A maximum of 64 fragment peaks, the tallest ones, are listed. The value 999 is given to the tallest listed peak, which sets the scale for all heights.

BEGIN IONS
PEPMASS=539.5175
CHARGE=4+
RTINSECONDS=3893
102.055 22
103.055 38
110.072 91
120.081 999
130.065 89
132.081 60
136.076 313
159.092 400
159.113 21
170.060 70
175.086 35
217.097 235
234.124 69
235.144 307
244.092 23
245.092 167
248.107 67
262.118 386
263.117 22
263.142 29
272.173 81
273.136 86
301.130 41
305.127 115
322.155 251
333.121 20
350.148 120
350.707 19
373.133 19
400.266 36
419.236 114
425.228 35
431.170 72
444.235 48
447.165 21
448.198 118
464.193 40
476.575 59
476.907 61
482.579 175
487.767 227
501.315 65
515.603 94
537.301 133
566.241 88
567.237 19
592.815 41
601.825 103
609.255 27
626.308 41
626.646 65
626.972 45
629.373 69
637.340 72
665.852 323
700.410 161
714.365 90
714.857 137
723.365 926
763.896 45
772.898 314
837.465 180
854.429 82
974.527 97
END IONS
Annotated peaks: 272.173 y2 +PR | 400.266 y3 +K | 501.315 y4 +T | 629.373 y5 +Q | 700.410 y6 +A | 350.707 y6^2+ | 837.465 y7 +H | 419.236 y7^2+ | 974.527 y8 +H | 487.767 y8^2+ | 537.301 y9^2+ +V | 601.825 y10^2+ +E | 637.340 y11^2+ +A | 425.228 y11^3+ | 665.852 y12^2+ +G | 444.235 y12^3+ | 723.365 y13^2+ +D | 482.579 y13^3+ | 772.898 y14^2+ +V | 515.603 y14^3+ | 854.429 y15^2+ +Y | 262.118 b2 +FN | 448.198 b3 +W | 592.815 y10-H2O^2+ | 714.365 y13-H2O^2+ | 714.857 y13-NH3^2+ | 763.896 y14-H2O^2+ | 245.092 b2-NH3 | 431.170 b3-NH3 | 234.124 a2 | 244.092 internal-DGA | 273.136 internal-NW-CO | 301.130 internal-NW | 322.155 internal-WY-CO | 350.148 internal-WY | 373.133 internal-DGAE | 464.193 internal-NWY | 102.055 immonium E | 110.072 immonium H | 120.081 immonium F | 136.076 immonium Y | 159.092 immonium W
Call: FNWYVDGAEVHHAQTKPR (secure)
PTMs: none | Theoretical neutral mass: 2154.0395 Da | Matched intensity: 82% | Precursor neutral mass: 2154.041 Da | Stretches of unproven order: F1-N2, P17-R18

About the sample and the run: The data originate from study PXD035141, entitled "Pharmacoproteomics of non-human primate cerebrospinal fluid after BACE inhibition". The sample analysed here came from Macaca mulatta. Experimental condition: material: cerebrospinal fluid. The digesting enzyme was trypsin. The mass spectrometer used was Q Exactive, with HCD as the fragmentation method.